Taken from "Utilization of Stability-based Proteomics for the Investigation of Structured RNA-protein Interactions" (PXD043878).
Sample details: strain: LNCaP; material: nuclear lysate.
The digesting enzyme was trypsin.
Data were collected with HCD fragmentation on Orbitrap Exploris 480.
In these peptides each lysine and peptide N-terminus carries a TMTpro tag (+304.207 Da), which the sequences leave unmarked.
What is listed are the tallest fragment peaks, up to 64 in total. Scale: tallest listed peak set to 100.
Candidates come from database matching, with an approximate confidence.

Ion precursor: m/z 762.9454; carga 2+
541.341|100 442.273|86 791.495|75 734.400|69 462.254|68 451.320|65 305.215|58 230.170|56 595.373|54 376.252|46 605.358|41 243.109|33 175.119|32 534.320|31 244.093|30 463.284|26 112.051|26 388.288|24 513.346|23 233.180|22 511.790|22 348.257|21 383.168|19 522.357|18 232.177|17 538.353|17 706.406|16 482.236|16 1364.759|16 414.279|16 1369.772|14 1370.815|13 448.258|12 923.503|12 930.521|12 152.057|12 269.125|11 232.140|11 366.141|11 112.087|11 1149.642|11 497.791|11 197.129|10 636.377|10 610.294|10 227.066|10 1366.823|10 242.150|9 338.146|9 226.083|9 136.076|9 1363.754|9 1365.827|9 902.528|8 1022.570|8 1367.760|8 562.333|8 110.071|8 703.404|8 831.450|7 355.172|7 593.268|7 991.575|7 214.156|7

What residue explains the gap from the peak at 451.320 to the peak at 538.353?
The observed gap, 87.033, agrees with the residue mass of serine (S), 87.032.

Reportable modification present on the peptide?
No modifications to list.

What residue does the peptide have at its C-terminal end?
Lysine (K)

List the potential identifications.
{"ASAAEPVGSK": 0.99}

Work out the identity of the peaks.
791.495 -> y5, 734.400 -> b5, 451.320 -> y1, 305.215 -> whole tag, 595.373 -> y3, 376.252 -> b1, 605.358 -> b4, 534.320 -> b3, 463.284 -> b2, 348.257 -> a1, 538.353 -> y2, 706.406 -> a5, 930.521 -> b7, 1149.642 -> y9, 902.528 -> y6-H2O, 831.450 -> b6, 991.575 -> y7

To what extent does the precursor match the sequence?
With a calculated m/z of 762.9475, the error comes to -2.8 ppm.

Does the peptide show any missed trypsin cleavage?
No site was missed.

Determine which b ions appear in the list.
b1, b2, b3, b4, b5, b6 and b7.

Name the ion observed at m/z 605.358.
The signal at m/z 605.358 is annotated b4: the first 4 residues (ASAA), charge 1+.